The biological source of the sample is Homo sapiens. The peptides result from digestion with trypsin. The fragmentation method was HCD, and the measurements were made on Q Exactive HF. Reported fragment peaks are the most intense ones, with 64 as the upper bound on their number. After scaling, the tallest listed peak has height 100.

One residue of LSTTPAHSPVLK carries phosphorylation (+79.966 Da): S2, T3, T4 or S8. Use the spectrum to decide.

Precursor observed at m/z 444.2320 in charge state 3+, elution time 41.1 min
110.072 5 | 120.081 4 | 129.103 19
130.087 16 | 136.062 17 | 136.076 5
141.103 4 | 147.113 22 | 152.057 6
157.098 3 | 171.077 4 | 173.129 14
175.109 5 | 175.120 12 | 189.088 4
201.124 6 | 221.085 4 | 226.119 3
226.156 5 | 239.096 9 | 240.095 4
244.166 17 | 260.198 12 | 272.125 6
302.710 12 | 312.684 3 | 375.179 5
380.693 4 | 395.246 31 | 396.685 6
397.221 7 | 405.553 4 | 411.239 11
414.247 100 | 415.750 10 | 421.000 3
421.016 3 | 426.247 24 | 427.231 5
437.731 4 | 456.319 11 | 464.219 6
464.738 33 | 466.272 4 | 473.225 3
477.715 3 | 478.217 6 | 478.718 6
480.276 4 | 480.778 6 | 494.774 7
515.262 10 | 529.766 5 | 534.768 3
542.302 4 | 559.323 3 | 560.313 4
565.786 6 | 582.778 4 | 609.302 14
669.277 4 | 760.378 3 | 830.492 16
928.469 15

The site is S8, and the peptide is written LSTTPAHS(+79.97)PVLK. Compatible with y6^2 at 380.693, y8^2 at 464.738 and y8 at 928.469: S8. Not compatible: T4. Looking at y8^2 at 464.738, y9^2 at 515.262 and y8 at 928.469, the match is with S8, not with T3. Fits S8, not S2: y8^2 at 464.738, y9^2 at 515.262 and y8 at 928.469.

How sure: 0.99
Fragment annotation:
mz,ion
464.738,y8^2
147.113,y1
129.103,y1-H2O
130.087,y1-NH3
830.492,y8-H3PO4
928.469,y8
173.129,a2
609.302,y11^2
260.198,y2
456.319,y4
415.750,y8-H3PO4^2
515.262,y9^2
565.786,y10^2
201.124,b2
110.072,immonium H
466.272,y9-H3PO4^2
560.313,y11-H3PO4^2
380.693,y6^2
669.277,int(PAHS(+79.97)PV)
760.378,y6